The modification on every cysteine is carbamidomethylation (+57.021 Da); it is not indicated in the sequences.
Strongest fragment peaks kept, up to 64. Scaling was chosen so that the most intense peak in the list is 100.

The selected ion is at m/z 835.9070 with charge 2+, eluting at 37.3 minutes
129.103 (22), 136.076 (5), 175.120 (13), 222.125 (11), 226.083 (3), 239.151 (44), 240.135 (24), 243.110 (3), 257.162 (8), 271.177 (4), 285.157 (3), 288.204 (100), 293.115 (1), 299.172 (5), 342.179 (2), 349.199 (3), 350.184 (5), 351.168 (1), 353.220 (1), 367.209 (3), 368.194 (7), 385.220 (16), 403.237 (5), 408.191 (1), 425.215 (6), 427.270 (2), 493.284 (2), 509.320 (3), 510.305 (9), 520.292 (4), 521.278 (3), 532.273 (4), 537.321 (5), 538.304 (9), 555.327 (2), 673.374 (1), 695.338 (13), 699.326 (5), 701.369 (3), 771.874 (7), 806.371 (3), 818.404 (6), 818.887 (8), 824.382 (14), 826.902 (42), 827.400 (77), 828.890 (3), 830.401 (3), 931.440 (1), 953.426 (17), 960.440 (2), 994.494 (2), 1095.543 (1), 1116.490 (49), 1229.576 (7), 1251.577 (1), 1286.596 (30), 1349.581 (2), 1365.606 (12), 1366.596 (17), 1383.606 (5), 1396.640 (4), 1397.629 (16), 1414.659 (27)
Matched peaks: 288.204 = y2, 827.400 = prec-NH3++, 1116.490 = y8, 239.151 = b2-H2O, 826.902 = prec-H2O++, 1286.596 = y10, 1414.659 = y11, 240.135 = b2-NH3, 1366.596 = b11-NH3, 953.426 = y7, 385.220 = b3, 1397.629 = y11-NH3, 824.382 = y6, 695.338 = y5, 175.120 = y1, 1365.606 = b11-H2O, 538.304 = b5-NH3, 257.162 = b2, 1229.576 = y9, 368.194 = b3-NH3, 771.874 = y12++, 425.215 = b4-NH3, 136.076 = imm Y, 299.172 = int(QGI), 403.237 = y3, 1383.606 = b11, 537.321 = b5-H2O, 532.273 = y4, 1396.640 = y11-H2O, 271.177 = y2-NH3, 830.401 = b7-NH3, 701.369 = b6-NH3, 367.209 = b3-H2O, 806.371 = y6-H2O, 555.327 = b5, 427.270 = int(KQGI), 293.115 = int(YE)
Suggested sequence: QKQGIYEEYEDIR
Certainty: confident
Also possible: nothing close
Molecular formula: C73H111N19O26
Mass error: +2.8 ppm
Bond coverage: 12 of 12
Taxon: Homo sapiens
Observed mass: 1669.799 Da

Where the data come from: In terms of species, the sample is from Homo sapiens. Digest: trypsin. MS/MS fragmentation: HCD.